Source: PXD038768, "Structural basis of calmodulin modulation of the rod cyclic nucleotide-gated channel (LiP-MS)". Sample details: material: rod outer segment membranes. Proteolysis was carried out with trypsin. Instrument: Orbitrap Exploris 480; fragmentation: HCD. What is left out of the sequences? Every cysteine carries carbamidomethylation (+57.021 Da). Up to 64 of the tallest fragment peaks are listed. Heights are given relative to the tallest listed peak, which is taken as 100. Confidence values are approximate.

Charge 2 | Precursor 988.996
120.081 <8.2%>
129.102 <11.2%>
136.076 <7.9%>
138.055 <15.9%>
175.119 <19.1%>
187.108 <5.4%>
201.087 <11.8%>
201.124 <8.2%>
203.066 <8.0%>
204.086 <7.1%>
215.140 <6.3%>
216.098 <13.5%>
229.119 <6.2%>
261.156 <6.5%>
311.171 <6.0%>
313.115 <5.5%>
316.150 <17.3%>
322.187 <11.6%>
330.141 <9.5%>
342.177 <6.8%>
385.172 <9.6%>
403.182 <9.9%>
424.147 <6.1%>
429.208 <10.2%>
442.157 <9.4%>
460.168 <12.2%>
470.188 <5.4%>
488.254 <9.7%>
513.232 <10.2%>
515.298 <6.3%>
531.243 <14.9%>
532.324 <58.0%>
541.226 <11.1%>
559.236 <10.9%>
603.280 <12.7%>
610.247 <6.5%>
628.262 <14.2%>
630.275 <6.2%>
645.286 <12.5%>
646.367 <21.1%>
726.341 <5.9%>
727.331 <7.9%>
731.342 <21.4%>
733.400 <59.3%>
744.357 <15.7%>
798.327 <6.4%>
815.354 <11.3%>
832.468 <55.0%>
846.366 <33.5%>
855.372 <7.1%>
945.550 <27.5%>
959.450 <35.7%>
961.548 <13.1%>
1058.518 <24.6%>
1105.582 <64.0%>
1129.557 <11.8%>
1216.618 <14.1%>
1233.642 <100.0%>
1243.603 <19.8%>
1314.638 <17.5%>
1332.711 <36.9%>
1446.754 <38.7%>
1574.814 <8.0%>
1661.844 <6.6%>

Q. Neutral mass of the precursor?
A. Neutral mass = 2 × (m/z − 1.00728) = 1975.977 Da.

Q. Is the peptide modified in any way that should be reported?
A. No.

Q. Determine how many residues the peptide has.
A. It contains 17 residues.

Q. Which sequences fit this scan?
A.
  SDLSQNVQCIVSNPLFR 0.99

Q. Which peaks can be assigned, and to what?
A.
* 1233.642 = y_10
* 1105.582 = y_9
* 733.400 = y_6
* 532.324 = y_4
* 832.468 = y_7
* 1446.754 = y_12
* 1332.711 = y_11
* 945.550 = y_8
* 646.367 = y_5
* 175.119 = y_1
* 316.150 = b_3
* 744.357 = b_7
* 531.243 = b_5
* 628.262 = b_6-NH3
* 1216.618 = y_10-NH3
* 216.098 = SQ internal
* 645.286 = b_6
* 322.187 = y_2
* 429.208 = SQNV internal
* 513.232 = b_5-H2O
* 403.182 = b_4
* 385.172 = b_4-H2O
* 330.141 = SQN internal
* 120.081 = F immonium
* 201.124 = LS internal
* 203.066 = b_2
* 1574.814 = y_13
* 727.331 = b_7-NH3
* 342.177 = QNV internal
* 1661.844 = y_14
* 515.298 = y_4-NH3
* 229.119 = DL internal
* 726.341 = b_7-H2O
* 187.108 = VS internal

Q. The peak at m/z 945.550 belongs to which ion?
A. The peak at m/z 945.550 is the ion y_8, which here means the last 8 residues (IVSNPLFR), charge 1+.

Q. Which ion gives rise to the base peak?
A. m/z 1233.642 is due to y_10, that is, the last 10 residues (QCIVSNPLFR), charge 1+.

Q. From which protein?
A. CD58 molecule (CD58, A0AAA9S547), residues 262 to 278.

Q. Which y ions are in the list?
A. y1, y2, y4, y5, y6, y7, y8, y9, y10, y11, y12, y13 and y14.